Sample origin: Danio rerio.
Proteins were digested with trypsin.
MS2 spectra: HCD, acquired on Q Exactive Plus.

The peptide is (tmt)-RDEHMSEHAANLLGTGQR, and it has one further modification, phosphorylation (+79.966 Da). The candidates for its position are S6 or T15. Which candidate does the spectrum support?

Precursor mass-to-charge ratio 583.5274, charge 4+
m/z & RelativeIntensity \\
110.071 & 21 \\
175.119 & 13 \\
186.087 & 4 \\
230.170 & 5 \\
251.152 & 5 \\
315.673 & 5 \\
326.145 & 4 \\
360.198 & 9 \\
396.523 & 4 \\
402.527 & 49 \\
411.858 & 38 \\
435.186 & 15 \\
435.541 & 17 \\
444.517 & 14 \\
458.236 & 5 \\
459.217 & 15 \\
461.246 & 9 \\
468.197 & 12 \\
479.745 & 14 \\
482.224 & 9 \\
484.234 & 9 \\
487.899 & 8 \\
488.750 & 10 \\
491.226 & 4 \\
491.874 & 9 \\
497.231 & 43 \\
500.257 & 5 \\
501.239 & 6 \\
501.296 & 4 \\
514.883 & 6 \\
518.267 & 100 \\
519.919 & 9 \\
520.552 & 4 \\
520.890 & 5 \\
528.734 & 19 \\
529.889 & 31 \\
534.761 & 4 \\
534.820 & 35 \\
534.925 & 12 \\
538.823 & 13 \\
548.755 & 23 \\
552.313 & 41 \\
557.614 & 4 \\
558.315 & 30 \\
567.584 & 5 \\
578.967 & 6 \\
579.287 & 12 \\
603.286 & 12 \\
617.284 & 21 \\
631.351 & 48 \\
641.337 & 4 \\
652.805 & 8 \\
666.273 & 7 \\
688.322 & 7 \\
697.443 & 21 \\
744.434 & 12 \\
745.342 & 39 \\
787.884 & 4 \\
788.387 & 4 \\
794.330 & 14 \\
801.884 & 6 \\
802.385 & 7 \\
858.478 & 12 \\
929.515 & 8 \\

On the basis of y5 at 518.267, b11(3+) at 529.889 and y6 at 631.351, the site that fits is S6, not T15. The modification is placed on S6, which gives (tmt)-RDEHMS(ph)EHAANLLGTGQR.

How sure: 0.99
Fragment ions: 110.071 [imm H], 175.119 [y1], 186.087 [internal AN], 230.170 [whole tag], 251.152 [b2(2+)], 315.673 [b3(2+)], 360.198 [y3], 444.517 [b8(3+)], 461.246 [y4], 468.197 [b9(3+)], 484.234 [b6-98(2+)], 491.874 [b10(3+)], 500.257 [y5-18], 501.239 [y5-17], 501.296 [b2], 518.267 [y5], 529.889 [b11(3+)], 548.755 [b7-98(2+)], 567.584 [b12(3+)], 617.284 [b8-98(2+)], 631.351 [y6], 652.805 [b9-98(2+)], 666.273 [b8(2+)], 688.322 [b10-98(2+)], 744.434 [y7], 745.342 [b11-98(2+)], 794.330 [b11(2+)], 801.884 [b12-98(2+)], 802.385 [y15-98(2+)], 858.478 [y8], 929.515 [y9]